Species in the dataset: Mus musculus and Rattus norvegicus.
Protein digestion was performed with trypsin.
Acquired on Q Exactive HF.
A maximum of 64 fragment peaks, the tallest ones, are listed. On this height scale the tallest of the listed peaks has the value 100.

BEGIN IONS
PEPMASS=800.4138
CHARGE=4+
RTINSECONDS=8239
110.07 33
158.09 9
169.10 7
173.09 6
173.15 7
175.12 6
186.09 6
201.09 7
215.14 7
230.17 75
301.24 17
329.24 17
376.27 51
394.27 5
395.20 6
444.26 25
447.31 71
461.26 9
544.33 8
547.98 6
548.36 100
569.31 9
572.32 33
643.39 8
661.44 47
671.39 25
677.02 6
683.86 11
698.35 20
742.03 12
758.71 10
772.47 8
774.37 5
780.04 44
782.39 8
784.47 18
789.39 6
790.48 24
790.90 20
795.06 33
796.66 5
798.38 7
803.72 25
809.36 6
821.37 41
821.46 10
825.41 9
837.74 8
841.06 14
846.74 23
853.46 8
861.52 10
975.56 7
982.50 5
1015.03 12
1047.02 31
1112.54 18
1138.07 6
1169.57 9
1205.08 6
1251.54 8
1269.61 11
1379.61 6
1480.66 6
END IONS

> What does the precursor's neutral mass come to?
It is 3197.626 Da, since (m/z − 1.00728) × 4 gives that value.

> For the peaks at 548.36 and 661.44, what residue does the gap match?
Gap 113.08: leucine or isoleucine (L/I), residue mass 113.08.

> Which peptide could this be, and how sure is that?
[TMT6plex]-VK[TMT6plex]EM[Oxidation]TERLEDEEEMNAELTAK[TMT6plex] (near certain)

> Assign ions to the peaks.
376.27	y1+ +K[TMT6plex]
447.31	y2+ +A
548.36	y3+ +T
661.44	y4+ +L
790.48	y5+ +E
861.52	y6+ +A
975.56	y7+ +N
329.24	b1+ +[TMT6plex]-V
853.46	b10++
569.31	b10+++
982.50	b12++ +EE
1047.02	b13++ +E
698.35	b13+++
1112.54	b14++ +M
742.03	b14+++
1169.57	b15++ +N
780.04	b15+++
1205.08	b16++ +A
803.72	b16+++
1269.61	b17++ +E
846.74	b17+++
772.47	y5-H2O+
301.24	a1+
158.09	int NA-CO
173.09	int TA
186.09	int NA
201.09	int AE
215.14	int LT
230.17	intact tag

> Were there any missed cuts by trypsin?
Number missed: 2, directly after K2 and R7.